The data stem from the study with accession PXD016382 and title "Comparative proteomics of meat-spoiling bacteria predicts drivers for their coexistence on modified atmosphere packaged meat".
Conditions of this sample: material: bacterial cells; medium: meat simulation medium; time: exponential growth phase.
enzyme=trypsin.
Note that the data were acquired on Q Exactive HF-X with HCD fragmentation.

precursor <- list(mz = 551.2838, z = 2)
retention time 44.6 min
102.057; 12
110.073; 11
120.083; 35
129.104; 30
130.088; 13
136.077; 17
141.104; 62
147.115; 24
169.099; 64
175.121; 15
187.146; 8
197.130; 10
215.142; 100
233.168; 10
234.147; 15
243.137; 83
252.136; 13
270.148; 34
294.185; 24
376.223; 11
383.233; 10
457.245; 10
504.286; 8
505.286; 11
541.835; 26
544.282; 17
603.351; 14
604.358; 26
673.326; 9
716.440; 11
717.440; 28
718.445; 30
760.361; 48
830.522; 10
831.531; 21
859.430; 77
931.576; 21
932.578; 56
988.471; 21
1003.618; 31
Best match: LEVSESYFK
Assignment confidence: 0.99
Also possible: n/a
Formula: C51H76N10O17 | Monoisotopic mass: 1100.5390 Da | Error: +12.7 ppm | Share of listed intensity explained: 48% | From protein: Rrf2 family transcriptional regulator (KIJ07_01155, A0ABS7V1P6) | Location: 35-43 | Taxon: Leuconostoc gelidum | Measured neutral mass: 1100.553 Da | Order not fixed by the main ion series: none
Peak annotations: a2 at 215.142, b2 at 243.137, y7 at 859.430, y6 at 760.361, F immonium at 120.083, y1-H2O at 129.104, y1 at 147.115, y2 at 294.185, y8 at 988.471, Y immonium at 136.077, y4 at 544.282, y1-NH3 at 130.088, E immonium at 102.057, y3 at 457.245, y5 at 673.326